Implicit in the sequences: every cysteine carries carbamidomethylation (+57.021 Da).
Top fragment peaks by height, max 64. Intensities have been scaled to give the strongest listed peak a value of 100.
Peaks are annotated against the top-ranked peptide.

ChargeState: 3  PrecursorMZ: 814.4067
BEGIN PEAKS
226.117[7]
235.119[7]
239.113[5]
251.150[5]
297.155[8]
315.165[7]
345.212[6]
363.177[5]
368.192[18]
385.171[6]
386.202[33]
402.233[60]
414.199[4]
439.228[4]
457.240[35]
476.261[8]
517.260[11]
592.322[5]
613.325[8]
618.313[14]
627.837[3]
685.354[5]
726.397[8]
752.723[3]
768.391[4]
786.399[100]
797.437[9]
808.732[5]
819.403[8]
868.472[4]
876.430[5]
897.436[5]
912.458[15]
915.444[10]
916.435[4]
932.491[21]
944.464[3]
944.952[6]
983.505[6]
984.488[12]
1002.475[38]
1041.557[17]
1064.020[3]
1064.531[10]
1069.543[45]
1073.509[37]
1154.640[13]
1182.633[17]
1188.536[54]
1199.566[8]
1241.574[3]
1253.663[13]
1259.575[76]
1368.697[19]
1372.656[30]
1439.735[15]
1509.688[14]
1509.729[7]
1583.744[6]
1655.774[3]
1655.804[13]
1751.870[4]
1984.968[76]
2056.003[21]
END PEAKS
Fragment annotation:
345.212	y3 +PTK
402.233	y4 +G
517.260	y5 +D
618.313	y6 +T
786.399	y8 +PA
915.444	y9 +E
1002.475	y10 +S
1073.509	y11 +A
1188.536	y12 +D
1259.575	y13 +A
1372.656	y14 +L
1509.729	y15 +H
944.464	y19^2
1984.968	y20 +P
2056.003	y21 +A
1064.020	y22^2 +A
315.165	b3 +ADK
386.202	b4 +A
457.240	b5 +A
819.403	b9
932.491	b10 +I
1069.543	b11 +H
1182.633	b12 +L
1253.663	b13 +A
1368.697	b14 +D
1439.735	b15 +A
1655.804	b17 +SE
912.458	b19^2 +PA
768.391	y8-H2O
897.436	y9-H2O
1241.574	y13-H2O
297.155	b3-H2O
368.192	b4-H2O
439.228	b5-H2O
1041.557	a11
1154.640	a12
808.732	precursor-NH3^3
235.119	internal PH
251.150	internal IH
363.177	internal APHG
385.171	internal ASEP
476.261	internal PHGAI
Peptide call: ADKAAPHGAIHLADASEPATDGPTK
Assignment confidence: 99%
Error: +0.0 ppm; Backbone bonds with an ion: 17 of 24; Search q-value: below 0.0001; Protein match: PH domain-containing protein (SMACR_00211, A0A8S9A1B3); Residues: 149-173; Order not fixed by the main ion series: A1-K3, H7-A9, P18-A19, P23-K25

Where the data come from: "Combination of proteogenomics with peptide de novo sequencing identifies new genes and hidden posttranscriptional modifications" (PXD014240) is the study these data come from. The sample is from Sordaria macrospora. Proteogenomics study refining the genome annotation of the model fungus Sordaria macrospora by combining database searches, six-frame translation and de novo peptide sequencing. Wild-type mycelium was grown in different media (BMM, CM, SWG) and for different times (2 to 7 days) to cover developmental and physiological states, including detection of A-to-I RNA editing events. Proteins were proteolysed with trypsin.